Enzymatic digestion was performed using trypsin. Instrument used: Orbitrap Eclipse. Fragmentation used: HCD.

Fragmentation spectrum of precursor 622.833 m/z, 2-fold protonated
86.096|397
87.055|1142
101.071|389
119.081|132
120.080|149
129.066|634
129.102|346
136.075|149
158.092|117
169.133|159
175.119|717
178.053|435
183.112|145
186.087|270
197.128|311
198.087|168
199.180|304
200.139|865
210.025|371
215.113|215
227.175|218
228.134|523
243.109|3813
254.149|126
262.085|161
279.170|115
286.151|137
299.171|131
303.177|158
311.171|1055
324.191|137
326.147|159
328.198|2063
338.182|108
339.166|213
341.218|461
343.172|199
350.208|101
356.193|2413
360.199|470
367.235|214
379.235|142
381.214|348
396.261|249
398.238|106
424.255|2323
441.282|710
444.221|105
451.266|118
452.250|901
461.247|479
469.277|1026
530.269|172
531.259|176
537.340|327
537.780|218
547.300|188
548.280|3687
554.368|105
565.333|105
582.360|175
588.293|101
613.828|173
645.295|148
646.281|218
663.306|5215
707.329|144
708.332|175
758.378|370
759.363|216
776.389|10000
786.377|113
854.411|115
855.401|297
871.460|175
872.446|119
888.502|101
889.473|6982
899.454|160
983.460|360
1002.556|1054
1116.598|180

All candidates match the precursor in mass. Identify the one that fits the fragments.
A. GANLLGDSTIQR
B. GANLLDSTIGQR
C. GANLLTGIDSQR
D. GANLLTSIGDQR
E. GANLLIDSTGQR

E, i.e. GANLLIDSTGQR.

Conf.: 99%
Matched peaks:
175.119  y1
303.177  y2
360.199  y3
461.247  y4
548.280  y5
663.306  y6
776.389  y7
889.473  y8
1002.556  y9
1116.598  y10
129.066  b2
243.109  b3
356.193  b4
469.277  b5
582.360  b6
158.092  y1-NH3
286.151  y2-NH3
343.172  y3-NH3
444.221  y4-NH3
530.269  y5-H2O
645.295  y6-H2O
646.281  y6-NH3
758.378  y7-H2O
759.363  y7-NH3
871.460  y8-H2O
872.446  y8-NH3
338.182  b4-H2O
339.166  b4-NH3
451.266  b5-H2O
452.250  b5-NH3
565.333  b6-NH3
101.071  a2
215.113  a3
328.198  a4
441.282  a5
554.368  a6
613.828  parent-H2O(2+)
186.087  internal AN
199.180  internal LL-CO
200.139  internal NL-CO
227.175  internal LL
228.134  internal NL
299.171  internal ANL
341.218  internal NLL
86.096  Imm-L/I
87.055  Imm-N